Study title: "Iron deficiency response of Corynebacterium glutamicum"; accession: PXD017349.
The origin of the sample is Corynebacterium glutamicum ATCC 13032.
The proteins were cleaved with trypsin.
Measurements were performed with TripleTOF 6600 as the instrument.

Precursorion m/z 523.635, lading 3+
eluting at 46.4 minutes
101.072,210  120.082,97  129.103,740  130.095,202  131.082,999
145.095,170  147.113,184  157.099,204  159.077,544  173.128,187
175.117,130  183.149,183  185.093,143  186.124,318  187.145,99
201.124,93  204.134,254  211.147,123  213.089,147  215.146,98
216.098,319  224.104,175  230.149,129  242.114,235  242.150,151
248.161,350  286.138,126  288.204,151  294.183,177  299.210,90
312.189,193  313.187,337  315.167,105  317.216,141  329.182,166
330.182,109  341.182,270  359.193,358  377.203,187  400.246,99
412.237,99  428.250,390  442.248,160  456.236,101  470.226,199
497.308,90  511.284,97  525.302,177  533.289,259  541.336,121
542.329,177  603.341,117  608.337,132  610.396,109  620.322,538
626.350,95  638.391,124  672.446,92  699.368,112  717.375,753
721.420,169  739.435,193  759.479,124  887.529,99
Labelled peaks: 147.113 (y1) | 248.161 (y2) | 377.203 (y3) | 533.289 (y5) | 620.322 (y6) | 717.375 (y7) | 359.193 (y7++) | 299.210 (b3) | 428.250 (b4) | 525.302 (b5) | 638.391 (b6) | 739.435 (b7) | 129.103 (y1-H2O) | 230.149 (y2-H2O) | 699.368 (y7-H2O) | 721.420 (b7-H2O) | 497.308 (a5) | 610.396 (a6) | 224.104 (int PSG-H2O) | 242.114 (int PSG) | 286.138 (int GVE) | 315.167 (int GKE) | 341.182 (int PSGV) | 470.226 (int PSGVE)
Candidate sequences:
- IGKEPITIPSGVETK (high)
Calculated monoisotopic mass: 1567.8821 Da; Share of listed intensity explained: 45%; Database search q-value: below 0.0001; Source protein: Large ribosomal subunit protein uL6 (rplF, Q8NSX7); Residues: 4-18; Protein's organism: Corynebacterium glutamicum; Measured neutral mass: 1567.883 Da; Stretches of unproven order: I1-K3, G11-V12